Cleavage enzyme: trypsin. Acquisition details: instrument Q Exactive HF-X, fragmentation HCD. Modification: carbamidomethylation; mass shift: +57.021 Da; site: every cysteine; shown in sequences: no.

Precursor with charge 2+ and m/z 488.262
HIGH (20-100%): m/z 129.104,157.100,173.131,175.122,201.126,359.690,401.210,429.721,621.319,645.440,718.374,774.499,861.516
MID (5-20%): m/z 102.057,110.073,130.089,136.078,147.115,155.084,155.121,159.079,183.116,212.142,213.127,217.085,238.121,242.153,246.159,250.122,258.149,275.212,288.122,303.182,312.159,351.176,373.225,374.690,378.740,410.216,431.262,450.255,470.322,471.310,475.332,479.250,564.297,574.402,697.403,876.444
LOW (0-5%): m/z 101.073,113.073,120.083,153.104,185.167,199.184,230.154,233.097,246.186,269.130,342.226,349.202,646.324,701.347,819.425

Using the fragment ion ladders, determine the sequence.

Precursor record: m/z 488.262 | charge 2+ | neutral mass 974.509 Da.

Stepping through the y ions from the C-terminus, beginning from water plus a proton (19.018):
y1 175.122: +156.104 = R
y2 303.182: +128.060 = Q
y3 450.255: +147.073 = F
y4 564.297: +114.042 = N
y5 621.319: +57.022 = G
y6 718.374: +97.055 = P
y7 819.425: +101.051 = T
y8 876.444: +57.019 = G
The whole peptide (MH+) lies 99.07 above the last y ion, matching V

From the N-terminus, the b series, with one proton (1.007) as its origin:
b? 157.100: +156.093 = a mass that would fit R, or G + V
b? 258.149: +101.049 = T

The peptide VGTPGNFQR is the match, with a theoretical mass of 974.493 Da.

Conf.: 0.99
Peak identities: {"175.122": "y_1", "303.182": "y_2", "450.255": "y_3", "564.297": "y_4", "621.319": "y_5", "718.374": "y_6", "359.690": "y_6^2", "819.425": "y_7", "410.216": "y_7^2", "876.444": "y_8", "157.100": "b_2", "258.149": "b_3", "701.347": "y_6-17", "351.176": "y_6-17^2", "401.210": "y_7-18^2", "429.721": "y_8-18^2", "129.104": "a_2", "230.154": "a_3", "155.084": "PG internal", "159.079": "GT internal", "269.130": "PGN internal", "101.073": "imm(Q)", "120.083": "imm(F)"}